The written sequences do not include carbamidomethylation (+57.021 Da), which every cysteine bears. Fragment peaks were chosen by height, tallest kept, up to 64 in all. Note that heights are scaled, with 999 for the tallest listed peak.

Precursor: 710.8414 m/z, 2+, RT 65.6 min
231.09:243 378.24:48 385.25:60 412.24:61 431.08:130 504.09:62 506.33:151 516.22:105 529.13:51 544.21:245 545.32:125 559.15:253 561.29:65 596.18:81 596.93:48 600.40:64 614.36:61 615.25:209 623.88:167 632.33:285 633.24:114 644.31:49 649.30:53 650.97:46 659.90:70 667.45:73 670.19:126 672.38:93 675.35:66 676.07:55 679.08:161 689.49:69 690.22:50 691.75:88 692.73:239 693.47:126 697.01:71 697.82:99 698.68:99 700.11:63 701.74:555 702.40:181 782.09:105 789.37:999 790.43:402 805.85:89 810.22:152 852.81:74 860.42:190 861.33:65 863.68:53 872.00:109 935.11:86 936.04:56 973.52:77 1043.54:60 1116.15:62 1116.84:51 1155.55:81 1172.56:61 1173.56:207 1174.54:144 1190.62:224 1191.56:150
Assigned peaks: 231.09 = y2; 378.24 = y3; 431.08 = b4-17; 506.33 = y4; 544.21 = b5-17; 561.29 = b5; 614.36 = b6-18; 615.25 = b6-17; 632.33 = b6; 633.24 = b6 13C; 644.31 = b11^2; 675.35 = y5-17; 701.74 = precursor-18^2; 789.37 = y6; 790.43 = y6 13C; 860.42 = y7; 861.33 = y7 13C; 973.52 = y8; 1043.54 = b9; 1172.56 = b10-18; 1173.56 = b10-17; 1174.54 = b10-17 13C; 1190.62 = b10; 1191.56 = b10 13C
Hits:
1) QGFDLAPWKM(ox)PD, probability 99%
Chemical formula: C65H93N15O19S | Precursor mass error: +13.3 ppm | Share of listed intensity explained: 56% | Backbone bonds with an ion: 7 of 11 | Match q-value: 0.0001 | Observed mass: 1419.668 Da | Residues the ladder does not order: Q1-D4, P7-W8

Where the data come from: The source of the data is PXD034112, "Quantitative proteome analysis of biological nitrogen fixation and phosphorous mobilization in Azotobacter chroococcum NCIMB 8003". Conditions of this sample: organism: Azotobacter chroococcum; strain: NCIMB 8003; material: cells. Protease: trypsin. For these measurements the instrument was Orbitrap Fusion and fragmentation was done by CID. Low-resolution MS/MS; allow 0.5 m/z on fragment masses.